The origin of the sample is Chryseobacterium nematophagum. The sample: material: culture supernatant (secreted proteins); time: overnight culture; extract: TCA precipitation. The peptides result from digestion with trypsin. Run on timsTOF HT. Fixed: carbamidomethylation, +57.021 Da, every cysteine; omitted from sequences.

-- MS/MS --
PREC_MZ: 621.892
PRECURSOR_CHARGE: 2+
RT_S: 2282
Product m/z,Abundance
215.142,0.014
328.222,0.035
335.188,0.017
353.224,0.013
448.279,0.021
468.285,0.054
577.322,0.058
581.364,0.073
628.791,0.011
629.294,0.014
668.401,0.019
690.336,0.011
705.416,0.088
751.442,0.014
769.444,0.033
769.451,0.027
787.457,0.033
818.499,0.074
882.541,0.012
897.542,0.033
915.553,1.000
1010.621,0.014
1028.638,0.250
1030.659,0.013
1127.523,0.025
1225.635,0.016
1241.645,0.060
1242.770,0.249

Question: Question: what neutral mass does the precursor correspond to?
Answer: Using (m/z − 1.00728) × 2, the mass is 1241.769 Da.

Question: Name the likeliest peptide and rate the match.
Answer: TIIPLKELSTK, probability 0.99

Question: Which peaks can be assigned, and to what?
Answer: b2 215.142 | b3 328.222 | y3 335.188 | y4 448.279 | int PLKE 468.285 | y5 577.322 | int PLKEL 581.364 | int PLKELS 668.401 | y6 705.416 | y7 818.499 | y8-H2O 897.542 | y8 915.553 | y9-H2O 1010.621 | y9 1028.638 | parent 1242.770

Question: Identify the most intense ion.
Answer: m/z 915.553 = y8; the last 8 residues (PLKELSTK), charge 1+.